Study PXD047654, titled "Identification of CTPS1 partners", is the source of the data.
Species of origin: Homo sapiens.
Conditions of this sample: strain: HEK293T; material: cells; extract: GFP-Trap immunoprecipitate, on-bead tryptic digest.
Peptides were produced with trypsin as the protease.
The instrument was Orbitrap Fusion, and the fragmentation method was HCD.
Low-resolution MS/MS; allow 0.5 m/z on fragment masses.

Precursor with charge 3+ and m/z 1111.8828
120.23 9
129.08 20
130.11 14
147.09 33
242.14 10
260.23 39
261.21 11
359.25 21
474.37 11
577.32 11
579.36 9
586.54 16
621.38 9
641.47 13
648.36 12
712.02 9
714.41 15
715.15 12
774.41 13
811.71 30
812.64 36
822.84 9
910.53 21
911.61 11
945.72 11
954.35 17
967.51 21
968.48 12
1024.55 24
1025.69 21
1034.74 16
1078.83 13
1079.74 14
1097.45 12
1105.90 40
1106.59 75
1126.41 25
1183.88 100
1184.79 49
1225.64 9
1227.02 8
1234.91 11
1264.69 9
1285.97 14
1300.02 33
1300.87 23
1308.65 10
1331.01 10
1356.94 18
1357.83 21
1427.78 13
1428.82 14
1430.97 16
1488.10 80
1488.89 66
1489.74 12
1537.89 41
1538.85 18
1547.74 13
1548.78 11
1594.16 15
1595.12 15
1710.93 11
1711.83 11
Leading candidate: RSLGYAYVNFQ[Deamidated]QPADAERALDTMNFDVIK
Est. probability: 30%
Alternative assignments: RSLGYAYVNFQQPADAERALDTMN[Deamidated]FDVIK, 25%; RSLGYAYVN[Deamidated]FQQPADAERALDTMNFDVIK, 10%; another sequence or form, 35%
The doubt is over which residue is modified.
Observed mass: 3332.627 Da
Matched peaks under the best match: 120.23 = immonium F, 129.08 = y1-H2O or a1, 147.09 = y1, 242.14 = y2-H2O, 260.23 = y2, 359.25 = y3, 474.37 = y4, 577.32 = b5, 586.54 = b10++, 621.38 = y5, 648.36 = b6, 712.02 = y12++, 715.15 = b12++, 811.71 = y14++, 910.53 = b8, 911.61 = b8 isotope, 954.35 = b25+++, 967.51 = y8, 968.48 = y8 isotope, 1024.55 = b9, 1034.74 = b18++, 1105.90 = prec-H2O+++, 1126.41 = b20++, 1183.88 = b21++, 1225.64 = b22-H2O++, 1234.91 = b22++, 1300.02 = b23++, 1428.82 = b12, 1430.97 = b25++, 1488.10 = b26++, 1537.89 = b27++, 1594.16 = b28++